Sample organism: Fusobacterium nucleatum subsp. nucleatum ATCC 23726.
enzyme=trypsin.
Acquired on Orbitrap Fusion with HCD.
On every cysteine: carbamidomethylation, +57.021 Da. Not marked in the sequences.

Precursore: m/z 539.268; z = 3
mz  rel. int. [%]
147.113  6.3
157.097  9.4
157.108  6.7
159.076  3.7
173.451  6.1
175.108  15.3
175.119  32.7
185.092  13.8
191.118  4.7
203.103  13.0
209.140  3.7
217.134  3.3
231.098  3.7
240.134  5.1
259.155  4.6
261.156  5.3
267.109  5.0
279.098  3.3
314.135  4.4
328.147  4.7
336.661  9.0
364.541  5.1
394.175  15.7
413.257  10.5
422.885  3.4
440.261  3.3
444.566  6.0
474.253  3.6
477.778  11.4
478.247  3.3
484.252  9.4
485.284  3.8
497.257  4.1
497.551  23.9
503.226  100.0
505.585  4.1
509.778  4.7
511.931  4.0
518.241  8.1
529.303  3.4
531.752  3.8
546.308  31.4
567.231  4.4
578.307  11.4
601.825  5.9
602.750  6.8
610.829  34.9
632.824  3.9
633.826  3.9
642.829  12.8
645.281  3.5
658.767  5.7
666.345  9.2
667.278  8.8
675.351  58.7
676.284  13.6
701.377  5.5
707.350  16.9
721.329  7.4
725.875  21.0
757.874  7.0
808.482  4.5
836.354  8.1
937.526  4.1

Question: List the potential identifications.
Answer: TTEEHEALRM[+15.9949]QVR (confidence 0.99)

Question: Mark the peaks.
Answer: 157.108: y1-H2O; 175.108: a2; 175.119: y1; 185.092: b2-H2O; 203.103: b2; 314.135: b3-H2O; 477.778: y8-CH4SO^2; 485.284: y4-CH4SO; 505.585: y12^3; 509.778: y8^2; 546.308: y9-CH4SO^2; 578.307: y9^2; 610.829: y10-CH4SO^2; 633.826: y10-H2O^2; 642.829: y10^2; 675.351: y11-CH4SO^2; 707.350: y11^2; 725.875: y12-CH4SO^2; 757.874: y12^2